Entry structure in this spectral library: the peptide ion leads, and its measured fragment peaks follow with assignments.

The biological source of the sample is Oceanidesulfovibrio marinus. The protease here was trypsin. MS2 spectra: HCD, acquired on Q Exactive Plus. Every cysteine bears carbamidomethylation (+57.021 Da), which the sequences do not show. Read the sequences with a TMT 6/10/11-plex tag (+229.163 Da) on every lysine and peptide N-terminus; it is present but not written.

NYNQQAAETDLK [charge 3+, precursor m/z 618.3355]
101.071 ... 25 [Q immonium]
102.055 ... 6 [E immonium]
115.087 ... 4 [int AA-CO]
136.075 ... 11 [Y immonium]
143.081 ... 10 [int AA]
146.092 ... 4
172.108 ... 4 [int QA-CO]
173.092 ... 6 [int AE-CO]
195.076 ... 5
200.102 ... 9 [int QA]
201.087 ... 21 [int AE]
213.086 ... 8
217.082 ... 6 [int TD]
220.266 ... 15
226.082 ... 13
230.170 ... 20 [whole tag]
232.140 ... 5
240.097 ... 10
240.144 ... 6
257.123 ... 9 [int QQ]
272.124 ... 6 [int AAE]
288.652 ... 5
311.162 ... 33
319.676 ... 25
337.114 ... 10
344.212 ... 35 [b1]
358.167 ... 6
366.678 ... 30
375.192 ... 65
376.275 ... 100 [y1]
383.705 ... 28
389.145 ... 5
413.683 ... 5
422.194 ... 21
430.215 ... 5
430.708 ... 33
439.221 ... 45
443.717 ... 5
452.230 ... 4
466.227 ... 14
474.739 ... 53
479.280 ... 4 [a2]
489.359 ... 98 [y2]
507.275 ... 42 [b2]
524.303 ... 6
584.829 ... 4
585.832 ... 19
604.385 ... 49 [y3]
621.318 ... 48 [b3]
638.344 ... 6
705.433 ... 61 [y4]
721.383 ... 5 [a4]
749.377 ... 38 [b4]
766.406 ... 4
816.466 ... 13 [y5-H2O]
834.477 ... 34 [y5]
849.443 ... 4 [a5]
877.436 ... 27 [b5]
887.502 ... 9 [y6-H2O]
905.511 ... 25 [y6]
931.450 ... 5 [b6-NH3]
948.472 ... 18 [b6]
976.550 ... 16 [y7]
1019.508 ... 10 [b7]
Probability correct: 0.99

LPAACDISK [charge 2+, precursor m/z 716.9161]
120.081 ... 2
133.042 ... 4 [C(cam) immonium]
136.076 ... 27
141.102 ... 3 [int PA-CO]
169.097 ... 4 [int PA]
173.149 ... 5
175.119 ... 7
175.156 ... 4
176.160 ... 5
179.223 ... 2
188.159 ... 2
228.133 ... 2
230.170 ... 73 [whole tag]
240.133 ... 3 [int PAA]
248.179 ... 4
272.171 ... 7
273.211 ... 3
301.207 ... 9
315.259 ... 43 [a1]
342.251 ... 5
343.254 ... 100 [b1]
347.706 ... 3
358.227 ... 3
376.275 ... 16 [y1]
386.212 ... 2
415.250 ... 5
463.307 ... 16 [y2]
473.328 ... 14
511.345 ... 5 [b3]
514.318 ... 9
515.191 ... 6 [int PAACD]
545.792 ... 17 [y8(2+)]
576.391 ... 24 [y3]
582.380 ... 5 [b4]
587.359 ... 7
604.296 ... 3
615.392 ... 7
627.403 ... 9
628.273 ... 2 [int PAACDI]
662.907 ... 4
663.413 ... 45
672.406 ... 4
685.405 ... 4
688.405 ... 17
691.418 ... 7 [y4]
694.408 ... 2
707.907 ... 7 [parent-H2O(2+)]
747.336 ... 3
791.465 ... 3
851.448 ... 7 [y5]
857.438 ... 13 [b6]
907.368 ... 5
922.481 ... 7 [y6]
963.518 ... 4
970.515 ... 3 [b7]
993.519 ... 4 [y7]
1025.612 ... 4
1089.569 ... 3
1090.576 ... 64 [y8]
1127.580 ... 2
1203.650 ... 4
1273.661 ... 3
1274.695 ... 12
1277.706 ... 7
Probability correct: 0.99

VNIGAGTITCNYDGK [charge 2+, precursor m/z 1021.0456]
113.447 ... 14
113.452 ... 5
113.502 ... 12
113.507 ... 5
173.150 ... 3
175.156 ... 2
176.159 ... 2
188.160 ... 2
230.170 ... 38 [whole tag]
248.181 ... 2
255.252 ... 4
255.269 ... 2
255.377 ... 3
255.395 ... 2
301.243 ... 14 [a1]
329.238 ... 27 [b1]
346.265 ... 2
376.275 ... 6 [y1]
415.286 ... 2 [a2]
432.293 ... 4
433.296 ... 100 [y2]
443.281 ... 26 [b2]
473.328 ... 3
528.370 ... 17 [a3]
533.278 ... 3
548.323 ... 8 [y3]
556.365 ... 23 [b3]
613.386 ... 12 [b4]
656.432 ... 3 [a5]
684.424 ... 15 [b5]
711.386 ... 4 [y4]
741.446 ... 5 [b6]
745.361 ... 2
814.498 ... 2 [a7]
825.427 ... 5 [y5]
842.491 ... 9 [b7]
858.436 ... 2
937.564 ... 2 [b8-H2O]
942.474 ... 2
955.576 ... 9 [b8]
975.532 ... 2
985.459 ... 6 [y6]
993.505 ... 1
999.034 ... 5
1012.039 ... 16 [parent-H2O(2+)]
1012.533 ... 29 [parent-NH3(2+)]
1056.625 ... 4 [b9]
1086.508 ... 14 [y7]
1199.590 ... 6 [y8]
1216.649 ... 2 [b10]
1300.639 ... 3 [y9]
1330.699 ... 3 [b11]
1357.663 ... 11 [y10]
1428.695 ... 5 [y11]
1485.719 ... 17 [y12]
1493.755 ... 3 [b12]
1598.794 ... 4 [y13]
1599.821 ... 2
1608.788 ... 21 [b13]
1712.846 ... 11 [y14]
1811.916 ... 3
1866.924 ... 2
1882.948 ... 6
1883.953 ... 11
Probability correct: 0.99